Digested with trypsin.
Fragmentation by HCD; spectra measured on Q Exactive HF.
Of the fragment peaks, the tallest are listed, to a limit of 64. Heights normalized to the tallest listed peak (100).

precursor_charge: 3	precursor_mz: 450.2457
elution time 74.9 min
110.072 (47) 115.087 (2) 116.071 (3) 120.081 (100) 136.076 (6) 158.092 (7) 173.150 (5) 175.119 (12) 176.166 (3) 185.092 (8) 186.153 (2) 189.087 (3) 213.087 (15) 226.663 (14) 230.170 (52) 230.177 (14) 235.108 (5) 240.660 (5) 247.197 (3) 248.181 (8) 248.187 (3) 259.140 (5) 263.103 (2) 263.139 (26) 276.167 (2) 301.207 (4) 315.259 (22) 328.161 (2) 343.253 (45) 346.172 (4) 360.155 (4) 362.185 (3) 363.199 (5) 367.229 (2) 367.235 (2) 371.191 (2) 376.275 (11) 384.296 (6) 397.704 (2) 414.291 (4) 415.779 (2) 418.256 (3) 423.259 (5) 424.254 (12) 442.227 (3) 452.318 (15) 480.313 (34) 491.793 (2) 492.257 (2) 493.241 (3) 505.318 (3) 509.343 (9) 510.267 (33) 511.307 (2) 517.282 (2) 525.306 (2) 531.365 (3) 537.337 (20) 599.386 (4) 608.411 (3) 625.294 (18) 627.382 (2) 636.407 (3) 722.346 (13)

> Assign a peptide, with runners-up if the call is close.
(tmt)-IHFPDFSTR
Assignment confidence: 99%

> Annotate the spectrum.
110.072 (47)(immonium H) 115.087 (2)(?) 116.071 (3)(?) 120.081 (100)(immonium F) 136.076 (6)(?) 158.092 (7)(y1-NH3) 173.150 (5)(?) 175.119 (12)(y1) 176.166 (3)(?) 185.092 (8)(int. PD-CO) 186.153 (2)(?) 189.087 (3)(int. ST) 213.087 (15)(int. PD) 226.663 (14)(?) 230.170 (52)(intact tag) 230.177 (14)(?) 235.108 (5)(int. FS) 240.660 (5)(b2^2) 247.197 (3)(?) 248.181 (8)(?) 248.187 (3)(?) 259.140 (5)(y2-NH3) 263.103 (2)(int. DF) 263.139 (26)(?) 276.167 (2)(y2) 301.207 (4)(?) 315.259 (22)(a1) 328.161 (2)(?) 343.253 (45)(b1) 346.172 (4)(y3-NH3) 360.155 (4)(int. FPD) 362.185 (3)(?) 363.199 (5)(y3) 367.229 (2)(?) 367.235 (2)(?) 371.191 (2)(?) 376.275 (11)(?) 384.296 (6)(?) 397.704 (2)(?) 414.291 (4)(?) 415.779 (2)(?) 418.256 (3)(?) 423.259 (5)(?) 424.254 (12)(?) 442.227 (3)(?) 452.318 (15)(a2) 480.313 (34)(b2) 491.793 (2)(?) 492.257 (2)(y4-H2O) 493.241 (3)(y4-NH3) 505.318 (3)(?) 509.343 (9)(?) 510.267 (33)(y4) 511.307 (2)(?) 517.282 (2)(?) 525.306 (2)(?) 531.365 (3)(?) 537.337 (20)(?) 599.386 (4)(a3) 608.411 (3)(?) 625.294 (18)(y5) 627.382 (2)(b3) 636.407 (3)(?) 722.346 (13)(y6)

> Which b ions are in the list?
b1, b2 and b3.